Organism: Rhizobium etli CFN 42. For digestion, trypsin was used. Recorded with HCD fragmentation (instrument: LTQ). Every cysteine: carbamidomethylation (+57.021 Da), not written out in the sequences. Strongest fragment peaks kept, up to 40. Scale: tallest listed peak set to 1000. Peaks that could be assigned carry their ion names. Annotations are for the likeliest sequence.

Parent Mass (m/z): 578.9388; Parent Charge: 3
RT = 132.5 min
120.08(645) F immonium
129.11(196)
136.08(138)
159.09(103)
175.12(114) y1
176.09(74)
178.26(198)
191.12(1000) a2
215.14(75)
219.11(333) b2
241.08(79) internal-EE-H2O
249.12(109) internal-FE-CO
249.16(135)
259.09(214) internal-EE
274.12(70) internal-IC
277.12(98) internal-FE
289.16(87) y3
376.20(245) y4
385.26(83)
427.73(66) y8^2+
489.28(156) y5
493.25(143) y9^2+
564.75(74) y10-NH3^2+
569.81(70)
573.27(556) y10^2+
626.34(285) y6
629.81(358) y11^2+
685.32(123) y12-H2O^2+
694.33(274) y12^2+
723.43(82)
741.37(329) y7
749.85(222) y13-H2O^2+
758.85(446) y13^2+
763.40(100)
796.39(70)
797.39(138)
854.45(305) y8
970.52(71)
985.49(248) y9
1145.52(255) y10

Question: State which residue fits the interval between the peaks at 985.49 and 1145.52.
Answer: The gap equals 160.03 and corresponds to cysteine (C) with carbamidomethylation, which has a residue mass of 160.03.

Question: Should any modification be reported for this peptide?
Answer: No, none.

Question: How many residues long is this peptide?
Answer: A total of 15 residues.

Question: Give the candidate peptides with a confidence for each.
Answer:
* AFEEICMLDHLSGGR (99%)

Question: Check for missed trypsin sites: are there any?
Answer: Zero.

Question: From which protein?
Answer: Probable luciferase protein (RHE_PD00319, Q8KIL4), residues 93 to 107.